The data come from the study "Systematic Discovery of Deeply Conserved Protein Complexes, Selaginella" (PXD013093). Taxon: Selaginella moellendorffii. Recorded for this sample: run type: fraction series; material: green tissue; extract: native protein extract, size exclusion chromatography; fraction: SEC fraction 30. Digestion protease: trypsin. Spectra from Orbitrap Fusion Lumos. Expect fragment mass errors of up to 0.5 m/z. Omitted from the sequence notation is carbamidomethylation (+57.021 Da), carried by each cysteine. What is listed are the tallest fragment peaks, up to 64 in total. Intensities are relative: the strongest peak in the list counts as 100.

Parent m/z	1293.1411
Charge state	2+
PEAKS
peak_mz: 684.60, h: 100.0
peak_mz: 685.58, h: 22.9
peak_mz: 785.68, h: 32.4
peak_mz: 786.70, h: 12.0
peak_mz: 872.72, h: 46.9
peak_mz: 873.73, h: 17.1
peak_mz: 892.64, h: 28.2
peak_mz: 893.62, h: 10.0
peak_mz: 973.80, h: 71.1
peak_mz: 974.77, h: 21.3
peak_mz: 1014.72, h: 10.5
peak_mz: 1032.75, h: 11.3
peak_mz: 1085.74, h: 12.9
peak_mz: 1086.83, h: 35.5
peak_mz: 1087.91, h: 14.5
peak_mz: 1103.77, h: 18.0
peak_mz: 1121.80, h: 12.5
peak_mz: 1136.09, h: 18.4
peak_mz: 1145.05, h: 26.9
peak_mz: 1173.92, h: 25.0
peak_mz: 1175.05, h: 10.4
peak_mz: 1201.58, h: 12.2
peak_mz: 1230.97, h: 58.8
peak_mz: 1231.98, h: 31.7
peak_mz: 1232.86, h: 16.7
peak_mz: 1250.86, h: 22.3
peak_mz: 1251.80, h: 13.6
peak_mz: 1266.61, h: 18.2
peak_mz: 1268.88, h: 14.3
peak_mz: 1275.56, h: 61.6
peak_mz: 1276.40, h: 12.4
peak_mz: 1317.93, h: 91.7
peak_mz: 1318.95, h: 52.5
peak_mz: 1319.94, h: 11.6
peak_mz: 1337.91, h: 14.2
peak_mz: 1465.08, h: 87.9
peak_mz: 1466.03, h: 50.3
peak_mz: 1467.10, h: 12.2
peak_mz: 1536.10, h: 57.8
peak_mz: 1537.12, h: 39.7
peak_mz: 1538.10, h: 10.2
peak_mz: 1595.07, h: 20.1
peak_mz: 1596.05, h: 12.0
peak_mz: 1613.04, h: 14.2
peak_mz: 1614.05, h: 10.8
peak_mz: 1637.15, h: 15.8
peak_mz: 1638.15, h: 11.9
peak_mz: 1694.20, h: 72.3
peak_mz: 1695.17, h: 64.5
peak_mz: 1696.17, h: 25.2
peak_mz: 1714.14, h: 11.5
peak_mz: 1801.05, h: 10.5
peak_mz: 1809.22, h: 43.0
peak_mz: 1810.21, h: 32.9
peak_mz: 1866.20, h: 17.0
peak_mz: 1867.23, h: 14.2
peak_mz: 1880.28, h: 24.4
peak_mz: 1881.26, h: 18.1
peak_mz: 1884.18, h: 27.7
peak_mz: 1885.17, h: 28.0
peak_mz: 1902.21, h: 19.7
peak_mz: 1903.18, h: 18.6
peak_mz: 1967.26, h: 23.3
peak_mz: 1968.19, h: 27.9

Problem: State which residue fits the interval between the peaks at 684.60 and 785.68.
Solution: The interval measures 101.08 and matches threonine (T), residue mass 101.05.

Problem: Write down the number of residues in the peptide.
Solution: Number of residues: 26.

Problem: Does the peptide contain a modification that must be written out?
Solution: No reportable modification.

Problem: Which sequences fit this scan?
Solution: SPLYGTSADGTAFSGSLTSTPLEGLR, confident

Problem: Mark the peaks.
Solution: y6 684.60; y7 785.68; y8 872.72; y9 973.80; y10 1086.83; y11 1173.92; y12 1230.97; y13 1317.93; y14 1465.08; y15 1536.10; y16 1637.15; y17 1694.20; y18 1809.22; y19 1880.28; y20 1967.26; y23²⁺ 1145.05; y24²⁺ 1201.58; b9 892.64; b12 1121.80; b13 1268.88; b17 1613.04; b18 1714.14; b19 1801.05; b20 1902.21; b11-H2O 1032.75; b12-H2O 1103.77; b13-H2O 1250.86; b14-H2O 1337.91; b17-H2O 1595.07; b20-H2O 1884.18; y6 iso1 685.58; y7 iso1 786.70; y8 iso1 873.73; b9 iso1 893.62; y9 iso1 974.77; y10 iso1 1087.91; y11 iso1 1175.05; y12 iso1 1231.98; b13-H2O iso1 1251.80; y13 iso1 1318.95; y14 iso1 1466.03; y15 iso1 1537.12; b17-H2O iso1 1596.05; b17 iso1 1614.05; y16 iso1 1638.15; y17 iso1 1695.17; y18 iso1 1810.21; y19 iso1 1881.26; b20-H2O iso1 1885.17; b20 iso1 1903.18; y20 iso1 1968.19

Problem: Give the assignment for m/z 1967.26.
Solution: m/z 1967.26 is labelled y20, which refers to the last 20 residues (SADGTAFSGSLTSTPLEGLR), charge 1+.

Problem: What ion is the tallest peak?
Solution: The annotation at m/z 684.60 is y6, which stands for the last 6 residues (PLEGLR), charge 1+.

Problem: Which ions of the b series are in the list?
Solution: b9, b12, b13, b17, b18, b19 and b20.

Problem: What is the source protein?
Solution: Jacalin-type lectin domain-containing protein (SELMODRAFT_411518, D8RI71), residues 66 to 91.